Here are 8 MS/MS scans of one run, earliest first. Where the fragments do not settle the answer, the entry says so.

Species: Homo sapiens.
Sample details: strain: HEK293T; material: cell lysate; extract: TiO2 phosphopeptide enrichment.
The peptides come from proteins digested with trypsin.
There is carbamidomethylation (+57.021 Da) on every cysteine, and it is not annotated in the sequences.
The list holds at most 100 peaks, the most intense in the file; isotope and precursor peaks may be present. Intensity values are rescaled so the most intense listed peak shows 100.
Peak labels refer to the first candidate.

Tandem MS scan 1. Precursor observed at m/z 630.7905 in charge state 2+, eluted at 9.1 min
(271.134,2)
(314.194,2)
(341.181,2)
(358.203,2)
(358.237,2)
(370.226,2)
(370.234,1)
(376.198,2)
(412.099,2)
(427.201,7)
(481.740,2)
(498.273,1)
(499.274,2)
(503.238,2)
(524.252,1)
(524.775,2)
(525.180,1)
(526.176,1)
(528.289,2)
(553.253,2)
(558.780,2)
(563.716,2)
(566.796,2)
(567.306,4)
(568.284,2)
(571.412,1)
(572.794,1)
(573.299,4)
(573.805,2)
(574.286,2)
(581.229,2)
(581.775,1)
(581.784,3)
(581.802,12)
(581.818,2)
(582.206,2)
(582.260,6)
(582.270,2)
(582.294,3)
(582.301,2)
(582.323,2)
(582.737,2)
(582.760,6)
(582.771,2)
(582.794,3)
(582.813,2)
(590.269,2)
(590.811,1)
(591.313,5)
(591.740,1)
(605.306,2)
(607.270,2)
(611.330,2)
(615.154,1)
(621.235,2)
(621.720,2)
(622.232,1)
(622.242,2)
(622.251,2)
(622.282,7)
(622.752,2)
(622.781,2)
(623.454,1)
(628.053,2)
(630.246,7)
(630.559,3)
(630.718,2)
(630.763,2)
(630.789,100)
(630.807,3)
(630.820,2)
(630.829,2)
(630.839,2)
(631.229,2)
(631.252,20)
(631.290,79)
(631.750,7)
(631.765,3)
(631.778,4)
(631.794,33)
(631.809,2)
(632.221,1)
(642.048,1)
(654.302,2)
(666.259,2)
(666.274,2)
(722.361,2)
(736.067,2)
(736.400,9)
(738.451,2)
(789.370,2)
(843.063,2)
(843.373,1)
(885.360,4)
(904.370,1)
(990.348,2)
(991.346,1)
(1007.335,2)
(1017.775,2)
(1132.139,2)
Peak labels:
y3: 358.203
y7: 736.400
b4: 525.180
b5: 622.242
y3-NH3: 341.181
b4-H3PO4: 427.201
b5-H3PO4: 524.252
b8-H2O: 885.360
p-H3PO4++: 581.802
p-NH3++: 622.282
p++: 630.789
p-NH3++ isotope: 622.781
Rank 1: RNSS[Phospho]PPPSPNK 65%; alternatively RNS[Phospho]SPPPSPNK 25%
The doubt is over which residue is modified.
Source protein: Plasma membrane calcium-transporting ATPase 1 (ATP2B1, P20020) | Measured neutral mass: 1259.566 Da

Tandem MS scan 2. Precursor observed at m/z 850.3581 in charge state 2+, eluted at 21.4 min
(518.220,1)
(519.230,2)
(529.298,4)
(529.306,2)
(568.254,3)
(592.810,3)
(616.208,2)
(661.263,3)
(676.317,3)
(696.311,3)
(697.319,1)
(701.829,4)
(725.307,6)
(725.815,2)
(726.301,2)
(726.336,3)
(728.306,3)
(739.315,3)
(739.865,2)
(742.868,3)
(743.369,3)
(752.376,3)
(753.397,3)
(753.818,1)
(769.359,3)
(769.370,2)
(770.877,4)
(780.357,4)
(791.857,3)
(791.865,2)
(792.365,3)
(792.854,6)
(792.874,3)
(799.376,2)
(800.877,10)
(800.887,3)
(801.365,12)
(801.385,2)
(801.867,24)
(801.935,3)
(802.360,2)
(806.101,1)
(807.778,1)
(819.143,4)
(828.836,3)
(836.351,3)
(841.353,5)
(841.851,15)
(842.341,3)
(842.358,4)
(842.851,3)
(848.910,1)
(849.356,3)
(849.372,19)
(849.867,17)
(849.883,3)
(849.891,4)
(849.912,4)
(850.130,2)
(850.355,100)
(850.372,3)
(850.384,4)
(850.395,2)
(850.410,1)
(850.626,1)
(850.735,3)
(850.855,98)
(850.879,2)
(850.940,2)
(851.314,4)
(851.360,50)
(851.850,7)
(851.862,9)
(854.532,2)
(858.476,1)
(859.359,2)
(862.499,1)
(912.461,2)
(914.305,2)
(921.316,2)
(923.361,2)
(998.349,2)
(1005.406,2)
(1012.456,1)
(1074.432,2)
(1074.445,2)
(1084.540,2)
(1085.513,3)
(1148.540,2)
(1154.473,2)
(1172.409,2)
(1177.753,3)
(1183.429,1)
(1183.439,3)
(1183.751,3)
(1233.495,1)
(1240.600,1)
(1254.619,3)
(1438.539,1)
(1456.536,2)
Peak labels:
y5: 529.298
y7: 859.359
y12++: 725.307
b5: 616.208
b7: 841.353
b12: 1456.536
y7-NH3: 842.341
y10-H2O: 1233.495
y12-H3PO4++: 676.317
b5-H3PO4: 518.220
b12-H2O: 1438.539
b13-H3PO4++: 728.306
p-H3PO4++: 801.365
p-NH3++: 841.851
p++: 850.355
y12++ isotope: 725.815
p-NH3++ isotope: 842.358
Rank 1: YSPTS[Phospho]PKY[Phospho]SPTSPK 40%; alternatively YSPTSPKY[Phospho]S[Phospho]PTSPK 20%; alternatively YSPTS[Phospho]PKYS[Phospho]PTSPK 15%
The doubt is over which residue is modified.
Measured neutral mass: 1698.702 Da

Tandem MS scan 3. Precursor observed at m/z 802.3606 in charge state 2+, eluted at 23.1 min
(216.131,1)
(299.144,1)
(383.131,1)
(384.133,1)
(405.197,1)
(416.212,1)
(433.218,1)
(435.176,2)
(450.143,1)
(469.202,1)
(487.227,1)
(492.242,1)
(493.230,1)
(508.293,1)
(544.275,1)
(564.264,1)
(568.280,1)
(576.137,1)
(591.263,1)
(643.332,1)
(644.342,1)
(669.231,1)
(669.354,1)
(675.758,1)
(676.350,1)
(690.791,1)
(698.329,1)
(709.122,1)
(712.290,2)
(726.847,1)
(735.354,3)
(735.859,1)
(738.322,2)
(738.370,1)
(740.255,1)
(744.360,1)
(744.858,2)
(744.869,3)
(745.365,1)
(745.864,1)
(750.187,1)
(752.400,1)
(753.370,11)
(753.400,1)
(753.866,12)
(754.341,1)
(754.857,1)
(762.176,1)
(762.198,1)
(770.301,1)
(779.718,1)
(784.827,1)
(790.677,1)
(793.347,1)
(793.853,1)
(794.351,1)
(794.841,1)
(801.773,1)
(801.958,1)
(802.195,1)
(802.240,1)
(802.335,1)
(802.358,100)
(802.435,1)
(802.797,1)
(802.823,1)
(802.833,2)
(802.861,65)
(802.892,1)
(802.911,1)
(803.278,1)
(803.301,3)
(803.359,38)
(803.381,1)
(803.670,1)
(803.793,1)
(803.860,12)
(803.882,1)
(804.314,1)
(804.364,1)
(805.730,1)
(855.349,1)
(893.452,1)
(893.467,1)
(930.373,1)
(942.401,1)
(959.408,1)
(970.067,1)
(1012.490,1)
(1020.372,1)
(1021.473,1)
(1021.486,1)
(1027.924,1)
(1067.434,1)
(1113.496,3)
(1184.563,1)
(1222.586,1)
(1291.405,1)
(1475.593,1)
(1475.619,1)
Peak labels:
y3: 405.197
y6: 676.350
y9: 1021.473
y13: 1475.619
y13++: 738.322
b2: 216.131
b3: 383.131
b6: 712.290
b11-H2O++: 591.263
p-H3PO4++: 753.370
p-H2O++: 793.347
p-NH3++: 793.853
p++: 802.358
p-H3PO4++ isotope: 753.866
p-NH3++ isotope: 794.351
Rank 1: KSS[Phospho]TVESEIASEEK 70%; alternatively KSST[Phospho]VESEIASEEK 15%; alternatively KS[Phospho]STVESEIASEEK 15%
The doubt is over which residue is modified.
Source protein: Zinc finger and BTB domain-containing protein 1 (ZBTB1, Q9Y2K1) | Measured neutral mass: 1602.707 Da

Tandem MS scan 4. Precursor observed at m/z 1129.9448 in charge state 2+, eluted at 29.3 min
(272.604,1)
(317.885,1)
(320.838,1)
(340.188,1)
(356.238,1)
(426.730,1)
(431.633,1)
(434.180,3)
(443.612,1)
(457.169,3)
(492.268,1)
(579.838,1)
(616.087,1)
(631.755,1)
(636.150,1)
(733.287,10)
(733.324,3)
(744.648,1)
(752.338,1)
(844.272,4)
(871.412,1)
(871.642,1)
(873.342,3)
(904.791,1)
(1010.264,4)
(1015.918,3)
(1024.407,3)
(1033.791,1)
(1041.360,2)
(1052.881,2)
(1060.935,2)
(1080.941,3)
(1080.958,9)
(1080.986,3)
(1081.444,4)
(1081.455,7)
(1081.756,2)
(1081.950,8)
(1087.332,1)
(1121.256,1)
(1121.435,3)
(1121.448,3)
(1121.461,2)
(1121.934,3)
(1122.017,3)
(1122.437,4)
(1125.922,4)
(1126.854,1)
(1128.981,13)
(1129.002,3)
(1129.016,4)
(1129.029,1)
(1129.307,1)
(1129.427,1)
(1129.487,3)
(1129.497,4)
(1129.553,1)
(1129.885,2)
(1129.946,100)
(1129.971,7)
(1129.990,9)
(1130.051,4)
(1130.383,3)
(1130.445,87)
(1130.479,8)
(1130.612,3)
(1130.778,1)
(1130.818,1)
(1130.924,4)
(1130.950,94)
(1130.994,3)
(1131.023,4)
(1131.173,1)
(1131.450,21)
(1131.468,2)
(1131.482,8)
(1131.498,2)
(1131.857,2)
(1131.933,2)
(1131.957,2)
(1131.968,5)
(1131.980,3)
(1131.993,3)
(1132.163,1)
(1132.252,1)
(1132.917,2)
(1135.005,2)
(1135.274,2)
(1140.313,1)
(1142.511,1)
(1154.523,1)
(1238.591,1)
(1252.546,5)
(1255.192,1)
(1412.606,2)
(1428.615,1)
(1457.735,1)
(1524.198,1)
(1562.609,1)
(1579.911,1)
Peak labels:
y4: 434.180
y8: 844.272
b6: 733.287
b11: 1252.546
y14-H3PO4: 1428.615
p-H3PO4++: 1080.958
p-NH3++: 1121.435
p++: 1129.946
p-H3PO4++ isotope: 1081.455
p-H3PO4++ 2nd isotope: 1081.950
p-NH3++ isotope: 1121.934
p-NH3++ 2nd isotope: 1122.437
Rank 1: KNDMDEPPPLDYGS[Phospho]GEDDGK 60%
Measured neutral mass: 2257.875 Da

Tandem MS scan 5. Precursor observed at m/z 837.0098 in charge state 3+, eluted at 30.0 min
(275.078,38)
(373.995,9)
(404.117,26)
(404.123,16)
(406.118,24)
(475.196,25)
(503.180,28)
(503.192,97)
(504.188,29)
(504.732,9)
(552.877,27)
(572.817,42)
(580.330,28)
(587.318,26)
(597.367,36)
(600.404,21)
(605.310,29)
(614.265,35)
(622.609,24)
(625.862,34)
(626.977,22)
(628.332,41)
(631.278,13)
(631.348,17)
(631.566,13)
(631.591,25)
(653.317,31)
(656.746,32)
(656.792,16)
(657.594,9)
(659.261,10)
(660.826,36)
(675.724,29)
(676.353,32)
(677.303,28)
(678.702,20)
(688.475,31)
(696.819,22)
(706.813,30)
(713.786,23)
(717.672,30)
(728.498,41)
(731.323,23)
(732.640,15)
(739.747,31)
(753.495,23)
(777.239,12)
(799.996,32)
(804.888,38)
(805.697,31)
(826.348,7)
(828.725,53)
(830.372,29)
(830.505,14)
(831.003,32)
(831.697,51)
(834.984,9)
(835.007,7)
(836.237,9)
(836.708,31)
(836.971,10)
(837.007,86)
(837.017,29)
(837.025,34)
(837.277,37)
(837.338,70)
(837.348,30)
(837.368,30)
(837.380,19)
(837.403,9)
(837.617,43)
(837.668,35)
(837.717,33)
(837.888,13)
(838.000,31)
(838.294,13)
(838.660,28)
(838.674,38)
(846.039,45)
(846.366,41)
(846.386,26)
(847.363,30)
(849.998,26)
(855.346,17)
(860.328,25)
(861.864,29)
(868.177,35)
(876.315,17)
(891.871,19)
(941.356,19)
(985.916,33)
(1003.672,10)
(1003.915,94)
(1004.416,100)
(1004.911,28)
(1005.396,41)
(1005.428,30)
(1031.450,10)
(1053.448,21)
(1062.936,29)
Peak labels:
y13++: 826.348
y16++: 1003.915
y17++: 1053.448
b2: 275.078
b3: 404.123
b4: 503.192
a4: 475.196
p-H2O+++: 831.003
p+++: 837.007
y16++ isotope: 1004.416
y16++ 2nd isotope: 1004.911
Rank 1: NCEVPEEPEDEDLVHPTY[Phospho]EK 60%
Measured neutral mass: 2508.008 Da

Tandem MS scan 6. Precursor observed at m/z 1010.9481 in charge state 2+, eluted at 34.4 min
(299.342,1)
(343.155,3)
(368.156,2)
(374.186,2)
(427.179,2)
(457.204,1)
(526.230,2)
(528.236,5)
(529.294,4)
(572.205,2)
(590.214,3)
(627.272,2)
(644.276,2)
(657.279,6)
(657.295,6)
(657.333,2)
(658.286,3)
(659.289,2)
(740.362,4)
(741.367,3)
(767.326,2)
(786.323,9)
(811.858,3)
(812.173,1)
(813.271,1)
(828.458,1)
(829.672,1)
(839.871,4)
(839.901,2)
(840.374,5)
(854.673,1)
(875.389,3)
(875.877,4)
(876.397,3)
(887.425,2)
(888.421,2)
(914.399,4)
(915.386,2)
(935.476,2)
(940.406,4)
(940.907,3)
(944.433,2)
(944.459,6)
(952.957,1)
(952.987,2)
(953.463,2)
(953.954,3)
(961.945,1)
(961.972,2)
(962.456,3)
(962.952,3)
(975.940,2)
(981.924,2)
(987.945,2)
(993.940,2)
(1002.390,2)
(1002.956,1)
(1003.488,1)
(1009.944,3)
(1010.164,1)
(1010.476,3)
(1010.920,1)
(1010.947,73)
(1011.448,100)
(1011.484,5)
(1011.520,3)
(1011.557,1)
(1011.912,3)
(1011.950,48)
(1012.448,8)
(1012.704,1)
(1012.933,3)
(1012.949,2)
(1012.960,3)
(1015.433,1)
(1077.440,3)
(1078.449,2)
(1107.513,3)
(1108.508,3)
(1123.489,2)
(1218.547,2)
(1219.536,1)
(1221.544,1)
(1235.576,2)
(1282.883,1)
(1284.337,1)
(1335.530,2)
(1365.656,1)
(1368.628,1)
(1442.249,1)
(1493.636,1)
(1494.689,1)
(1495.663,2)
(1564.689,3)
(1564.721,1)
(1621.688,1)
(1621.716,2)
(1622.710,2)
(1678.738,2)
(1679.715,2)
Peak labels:
y4: 526.230
y5: 627.272
y6: 740.362
y7: 887.425
y8: 944.459
y9: 1107.513
y10: 1235.576
y12: 1493.636
y13: 1564.689
y14: 1621.716
y15: 1678.738
y15++: 839.871
y16++: 875.389
b4: 343.155
b6: 457.204
b7: 528.236
b8: 657.279
b9: 786.323
b10: 914.399
b11: 1077.440
b15: 1495.663
y5-H3PO4: 529.294
y10-NH3: 1218.547
p-H3PO4++: 961.972
p++: 1010.947
b8 isotope: 658.286
b8 2nd isotope: 659.289
y6 isotope: 741.367
y15++ isotope: 840.374
y7 isotope: 888.421
p++ isotope: 1011.448
b11 isotope: 1078.449
y9 isotope: 1108.508
y14 isotope: 1622.710
Rank 1: AAEAGGAEEQYGFLTT[Phospho]PTK 65%; alternatively AAEAGGAEEQYGFLTTPT[Phospho]K 35%
The doubt is over which residue is modified.
Source protein: Microtubule-associated protein 1B (MAP1B, P46821) | Measured neutral mass: 2019.882 Da

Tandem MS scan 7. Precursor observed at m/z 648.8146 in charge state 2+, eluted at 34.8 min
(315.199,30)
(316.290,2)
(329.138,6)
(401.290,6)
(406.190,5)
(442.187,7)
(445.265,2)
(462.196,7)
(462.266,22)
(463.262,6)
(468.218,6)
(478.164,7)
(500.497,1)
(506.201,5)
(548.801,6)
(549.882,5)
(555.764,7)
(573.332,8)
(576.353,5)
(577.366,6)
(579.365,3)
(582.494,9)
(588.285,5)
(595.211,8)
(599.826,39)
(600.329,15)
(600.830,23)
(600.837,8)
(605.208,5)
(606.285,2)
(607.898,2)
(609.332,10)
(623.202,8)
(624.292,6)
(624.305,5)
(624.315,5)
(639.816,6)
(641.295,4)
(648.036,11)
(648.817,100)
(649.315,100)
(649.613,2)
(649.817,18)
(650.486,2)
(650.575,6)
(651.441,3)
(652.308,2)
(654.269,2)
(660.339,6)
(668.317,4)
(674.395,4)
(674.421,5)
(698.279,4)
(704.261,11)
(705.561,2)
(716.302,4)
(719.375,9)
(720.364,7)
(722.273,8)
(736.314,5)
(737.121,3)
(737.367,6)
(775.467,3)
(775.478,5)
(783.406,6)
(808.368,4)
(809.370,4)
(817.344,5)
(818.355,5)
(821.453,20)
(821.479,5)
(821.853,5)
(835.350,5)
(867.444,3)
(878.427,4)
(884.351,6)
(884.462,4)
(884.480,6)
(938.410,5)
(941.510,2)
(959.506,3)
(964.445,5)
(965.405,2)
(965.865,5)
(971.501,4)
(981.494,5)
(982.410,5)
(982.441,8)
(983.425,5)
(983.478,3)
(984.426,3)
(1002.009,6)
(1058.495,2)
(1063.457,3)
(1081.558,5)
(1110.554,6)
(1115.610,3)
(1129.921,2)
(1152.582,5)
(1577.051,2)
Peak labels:
y3: 315.199
y4: 462.266
y6: 674.421
y7: 775.467
b5: 623.202
b6: 722.273
b7: 835.350
b8: 982.441
y9-H3PO4: 959.506
b6-H3PO4: 624.305
b6-H2O: 704.261
b7-H3PO4: 737.367
b7-H2O: 817.344
b8-H3PO4: 884.462
b8-NH3: 965.405
b9-H3PO4: 981.494
a5: 595.211
p-H3PO4++: 599.826
p-H2O++: 639.816
p-H3PO4++ isotope: 600.329
b7-H2O isotope: 818.355
Rank 1: [Gln->pyro-Glu]-QKS[Phospho]DTVLFPAK 95%; alternatively [Gln->pyro-Glu]-QKSDT[Phospho]VLFPAK 5%
The doubt is over which residue is modified.
Molecular formula: C56H90N13O20P | Calculated monoisotopic mass: 1295.6163 Da | Cleavages seen: 5 of 10 | Source protein: Protein DBF4 homolog A (DBF4, Q9UBU7) | Measured neutral mass: 1295.615 Da

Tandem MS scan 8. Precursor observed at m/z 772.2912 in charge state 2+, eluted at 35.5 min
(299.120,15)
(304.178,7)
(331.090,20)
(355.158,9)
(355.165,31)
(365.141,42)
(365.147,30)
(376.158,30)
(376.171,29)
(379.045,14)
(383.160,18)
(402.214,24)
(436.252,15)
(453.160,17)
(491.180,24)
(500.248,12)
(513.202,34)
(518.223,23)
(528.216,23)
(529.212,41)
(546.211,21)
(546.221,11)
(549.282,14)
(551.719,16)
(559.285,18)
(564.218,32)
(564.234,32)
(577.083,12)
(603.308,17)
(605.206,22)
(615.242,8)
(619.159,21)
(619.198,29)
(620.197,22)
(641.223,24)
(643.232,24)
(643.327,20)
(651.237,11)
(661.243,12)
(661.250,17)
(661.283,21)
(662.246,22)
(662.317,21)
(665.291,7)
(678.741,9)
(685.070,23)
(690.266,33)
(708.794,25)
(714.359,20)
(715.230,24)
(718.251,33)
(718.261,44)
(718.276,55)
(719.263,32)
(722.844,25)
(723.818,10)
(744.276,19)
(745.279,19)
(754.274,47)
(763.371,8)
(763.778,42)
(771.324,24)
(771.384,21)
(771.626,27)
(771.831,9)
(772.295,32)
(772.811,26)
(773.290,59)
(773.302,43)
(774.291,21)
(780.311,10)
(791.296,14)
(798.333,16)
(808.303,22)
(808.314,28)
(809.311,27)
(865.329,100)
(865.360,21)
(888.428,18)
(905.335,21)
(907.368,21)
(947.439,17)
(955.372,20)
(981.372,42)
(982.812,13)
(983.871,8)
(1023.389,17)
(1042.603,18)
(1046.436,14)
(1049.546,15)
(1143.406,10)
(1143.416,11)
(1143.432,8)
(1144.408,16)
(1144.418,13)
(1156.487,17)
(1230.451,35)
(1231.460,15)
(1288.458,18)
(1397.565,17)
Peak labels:
y3: 376.158
y4: 619.198
y5: 718.261
y6: 865.329
y8: 1143.416
y9: 1230.451
b5: 564.234
b4-H2O: 383.160
b5-H2O: 546.221
b6-H2O: 661.243
b7-H2O: 808.314
b8-H2O: 907.368
p-NH3++: 763.778
p++: 772.295
int SSYD: 453.160
int SYDF: 513.202
int VY[Phospho]HY: 643.232
y4 isotope: 620.197
y5 isotope: 719.263
b7-H2O isotope: 809.311
y8 isotope: 1144.418
y9 isotope: 1231.460
Rank 1: EPSSYDFVY[Phospho]HYG 85%; alternatively EPSSYDFVYHY[Phospho]G 10%
The doubt is over which residue is modified.
Molecular formula: C69H87N14O25P | Calculated monoisotopic mass: 1542.5704 Da | Cleavages seen: 7 of 11 | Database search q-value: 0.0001 | Source protein: Engulfment and cell motility protein 2 (ELMO2, Q96JJ3) | Measured neutral mass: 1542.568 Da